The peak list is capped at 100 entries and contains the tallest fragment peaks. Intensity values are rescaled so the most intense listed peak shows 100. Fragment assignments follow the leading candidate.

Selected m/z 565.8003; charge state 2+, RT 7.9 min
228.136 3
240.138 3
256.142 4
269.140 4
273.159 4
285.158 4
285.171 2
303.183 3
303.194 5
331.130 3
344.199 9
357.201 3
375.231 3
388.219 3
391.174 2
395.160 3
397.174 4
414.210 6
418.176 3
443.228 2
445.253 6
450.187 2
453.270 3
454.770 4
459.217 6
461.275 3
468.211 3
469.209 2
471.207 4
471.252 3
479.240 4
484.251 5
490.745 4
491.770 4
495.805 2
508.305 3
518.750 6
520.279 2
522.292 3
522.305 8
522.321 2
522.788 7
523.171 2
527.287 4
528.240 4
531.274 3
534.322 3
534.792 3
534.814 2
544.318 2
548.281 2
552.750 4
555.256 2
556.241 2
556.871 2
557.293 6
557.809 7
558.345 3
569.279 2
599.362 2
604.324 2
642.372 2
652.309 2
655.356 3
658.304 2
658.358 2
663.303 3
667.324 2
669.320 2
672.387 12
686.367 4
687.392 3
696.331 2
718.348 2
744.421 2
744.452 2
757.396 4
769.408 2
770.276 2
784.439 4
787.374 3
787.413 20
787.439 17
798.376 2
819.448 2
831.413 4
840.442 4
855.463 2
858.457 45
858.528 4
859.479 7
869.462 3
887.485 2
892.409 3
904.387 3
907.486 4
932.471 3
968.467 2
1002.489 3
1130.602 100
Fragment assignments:
b2	273.159
y2-H2O	285.171
y2	303.183
b3	344.199
y9²⁺	522.292
b5-H2O	555.256
b5-NH3	556.241
prec-NH3²⁺	557.293
y5	558.345
y6	672.387
b7	757.396
y7-H2O	769.408
y7	787.413
y8-H2O	840.442
y8	858.457
prec	1130.602
Candidates, best first:
  SK(cam)ADNLAAQR (0.65)
  (cam)-SKADNLAAQR (0.05)
  something unlisted (0.30)
The site of the modification is ambiguous.
Measured neutral mass: 1129.586 Da

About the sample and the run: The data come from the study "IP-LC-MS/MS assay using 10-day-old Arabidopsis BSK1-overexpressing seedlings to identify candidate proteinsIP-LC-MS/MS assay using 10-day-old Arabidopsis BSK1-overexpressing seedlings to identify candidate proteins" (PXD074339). This sample is of Arabidopsis thaliana origin. Proteins were cut into peptides with trypsin. Setup: timsTOF Pro, CID.